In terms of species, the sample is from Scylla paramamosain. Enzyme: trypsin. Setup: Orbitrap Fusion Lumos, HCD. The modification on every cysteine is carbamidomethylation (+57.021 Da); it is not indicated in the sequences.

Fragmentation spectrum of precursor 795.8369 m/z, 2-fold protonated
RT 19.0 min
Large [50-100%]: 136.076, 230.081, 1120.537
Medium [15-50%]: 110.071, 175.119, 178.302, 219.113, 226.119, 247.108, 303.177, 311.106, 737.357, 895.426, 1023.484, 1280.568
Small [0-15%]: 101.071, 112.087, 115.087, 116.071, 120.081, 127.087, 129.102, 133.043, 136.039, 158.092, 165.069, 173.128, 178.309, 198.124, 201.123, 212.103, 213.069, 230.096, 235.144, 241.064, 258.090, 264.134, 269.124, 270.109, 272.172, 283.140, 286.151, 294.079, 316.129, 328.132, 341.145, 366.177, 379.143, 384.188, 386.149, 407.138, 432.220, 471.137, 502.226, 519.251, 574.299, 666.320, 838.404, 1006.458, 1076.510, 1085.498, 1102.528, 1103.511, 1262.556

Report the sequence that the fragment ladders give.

The precursor ion at m/z 795.8369 carries charge 2+, so its neutral mass is 1589.659 Da.

y series | from C-terminus | start H2O + H+ (19.018):
y1 175.119: +156.101 = R
y2 303.177: +128.058 = Q
y3 432.220: +129.043 = E
y4 519.251: +87.031 = S
y5 666.320: +147.069 = F
y6 737.357: +71.037 = A
y7 838.404: +101.047 = T
y8 895.426: +57.022 = G
y9 1023.484: +128.058 = Q
y10 1120.537: +97.053 = P
y11 1280.568: +160.031 = C(+57.02)
Difference between MH+ and the last y ion: 310.10 = a gap (could be M(+15.99) + Y, in either order)

The b series goes from the N-terminus, and its starting value is a proton (1.007):
b2 311.106: +310.099 = a gap (could be M(+15.99) + Y, in either order)
b3 471.137: +160.031 = C(+57.02)

From these steps alone: [310.099]CPQGTAFSEQR.

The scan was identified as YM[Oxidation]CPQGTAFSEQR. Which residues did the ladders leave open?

Gap 310.099 -> YM[Oxidation] (310.099)
Calculated mass 1589.660 Da; observed 1589.659 Da.

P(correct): 0.99
Matched peaks:
- imm. Q, 101.071
- imm. R-NH3, 112.087
- imm. F, 120.081
- imm. C(cam), 133.043
- imm. Y, 136.076
- y1-NH3, 158.092
- y1, 175.119
- int PQ-CO, 198.124
- int AF, 219.113
- int PQ, 226.119
- int CP-CO, 230.096
- b2-CH4SO, 247.108
- int CP, 258.090
- int PQG, 283.140
- y2-NH3, 286.151
- y2, 303.177
- b2, 311.106
- int PQGT, 384.188
- int CPQ, 386.149
- b3-CH4SO, 407.138
- y3, 432.220
- b3, 471.137
- y4-NH3, 502.226
- y4, 519.251
- y5, 666.320
- y6, 737.357
- y7, 838.404
- y8, 895.426
- y9-NH3, 1006.458
- y9, 1023.484
- y10-H2O, 1102.528
- y10-NH3, 1103.511
- y10, 1120.537
- y11-H2O, 1262.556
- y11, 1280.568